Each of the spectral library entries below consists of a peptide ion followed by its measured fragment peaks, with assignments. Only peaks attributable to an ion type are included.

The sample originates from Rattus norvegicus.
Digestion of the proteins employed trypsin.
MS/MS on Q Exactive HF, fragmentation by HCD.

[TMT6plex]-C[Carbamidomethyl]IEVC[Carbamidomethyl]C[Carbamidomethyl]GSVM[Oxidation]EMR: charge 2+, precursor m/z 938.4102
1506.658 (21) = b11-CH4SO
1423.620 (22) = y12-CH4SO iso1
1422.629 (22) = y12-CH4SO
1195.513 (19) = b8
1081.425 (29) = y9-CH4SO
929.897 (24) = parent-NH3++
921.393 (20) = y8-CH4SO
906.410 (1000) = parent-CH4SO++
891.429 (30) = b5
731.398 (62) = b4
632.328 (101) = b3
503.286 (52) = b2
475.290 (25) = a2
390.201 (99) = b1
362.207 (29) = a1
306.160 (91) = y2
289.134 (17) = y2-NH3
230.170 (77) = intact tag
175.119 (62) = y1
Certainty: very strong, 99%

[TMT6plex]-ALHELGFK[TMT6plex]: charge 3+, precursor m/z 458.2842
693.452 (363) = y4
680.394 (106) = b4
580.367 (860) = y3
551.351 (371) = b3
523.348 (308) = y2
425.752 (60) = b6++
414.292 (740) = b2
397.242 (47) = b5++
386.298 (75) = a2
376.276 (453) = y1
340.701 (613) = b4++
301.207 (134) = b1
276.179 (734) = b3++
230.171 (231) = intact tag
120.081 (152) = immonium F
110.072 (1000) = immonium H
102.056 (277) = immonium E
Certainty: very strong, 99%